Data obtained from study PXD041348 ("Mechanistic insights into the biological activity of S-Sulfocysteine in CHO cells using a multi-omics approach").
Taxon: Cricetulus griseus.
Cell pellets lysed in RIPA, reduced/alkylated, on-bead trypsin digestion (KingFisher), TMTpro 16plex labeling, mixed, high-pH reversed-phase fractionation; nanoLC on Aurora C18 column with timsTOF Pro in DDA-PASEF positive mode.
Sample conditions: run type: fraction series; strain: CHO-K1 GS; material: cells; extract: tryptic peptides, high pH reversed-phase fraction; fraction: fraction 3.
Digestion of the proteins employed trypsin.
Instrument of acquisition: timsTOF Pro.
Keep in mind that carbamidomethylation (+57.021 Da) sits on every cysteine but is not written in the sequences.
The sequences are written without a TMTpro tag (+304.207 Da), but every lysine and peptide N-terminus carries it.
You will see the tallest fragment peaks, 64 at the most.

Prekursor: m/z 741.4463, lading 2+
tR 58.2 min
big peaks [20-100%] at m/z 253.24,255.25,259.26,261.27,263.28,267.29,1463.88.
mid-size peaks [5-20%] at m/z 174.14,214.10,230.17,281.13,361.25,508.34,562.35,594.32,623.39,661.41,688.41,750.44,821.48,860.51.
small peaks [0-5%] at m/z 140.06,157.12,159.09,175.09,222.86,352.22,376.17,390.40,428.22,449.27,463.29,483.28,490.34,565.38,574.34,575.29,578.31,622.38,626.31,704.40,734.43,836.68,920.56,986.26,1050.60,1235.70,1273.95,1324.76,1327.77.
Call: GTVVAQGGGK
Probability: 90%
Elemental formula: C52[13C]14H114N14[15N]4O19
Calculated mass: 1480.8859 Da
Precursor mass error: -5.3 ppm
Explained intensity: 9%
Observed mass: 1480.878 Da
Residues the ladder does not order: G1-T2, G9-K10
Ions assigned: 463.29: b_2; 508.34: y_2; 562.35: b_3; 622.38: y_4; 661.41: b_4; 750.44: y_5; 821.48: y_6; 860.51: b_6; 920.56: y_7